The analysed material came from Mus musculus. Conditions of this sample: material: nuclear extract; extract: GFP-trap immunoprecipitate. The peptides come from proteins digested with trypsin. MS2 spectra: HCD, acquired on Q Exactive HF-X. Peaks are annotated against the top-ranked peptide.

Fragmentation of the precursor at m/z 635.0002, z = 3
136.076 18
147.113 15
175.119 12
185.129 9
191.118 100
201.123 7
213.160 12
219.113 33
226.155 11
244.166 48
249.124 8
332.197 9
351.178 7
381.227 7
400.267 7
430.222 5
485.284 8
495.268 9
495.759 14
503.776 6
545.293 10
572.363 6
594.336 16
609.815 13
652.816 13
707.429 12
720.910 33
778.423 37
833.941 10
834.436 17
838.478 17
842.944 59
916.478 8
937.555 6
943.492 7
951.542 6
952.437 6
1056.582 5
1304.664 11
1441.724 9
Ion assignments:
m/z 191.12: y3^2+
m/z 842.94: y14^2+
m/z 244.17: y2
m/z 778.42: y13^2+
m/z 219.11: b2
m/z 720.91: y12^2+
m/z 136.08: imm Y
m/z 834.44: y14-NH3^2+
m/z 594.34: y5
m/z 147.11: y1
m/z 213.16: int. IV
m/z 226.16: y2-H2O
m/z 833.94: y14-H2O^2+
m/z 495.27: y4
m/z 916.48: y15^2+
m/z 381.23: y3
m/z 351.18: int. VNH
m/z 951.54: y8
Assignment: AFEDGLRYPFIVNHPK
Probability correct: 0.99
Other possibilities: n/a
Mods: none
Elemental formula: C90H131N23O23
Monoisotopic mass: 1901.9788 Da
Precursor error: -0.0 ppm
Intensity explained: 69%
Cleavages seen: 10 of 15
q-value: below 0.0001
Protein's organism: Mus musculus
Measured neutral mass: 1901.979 Da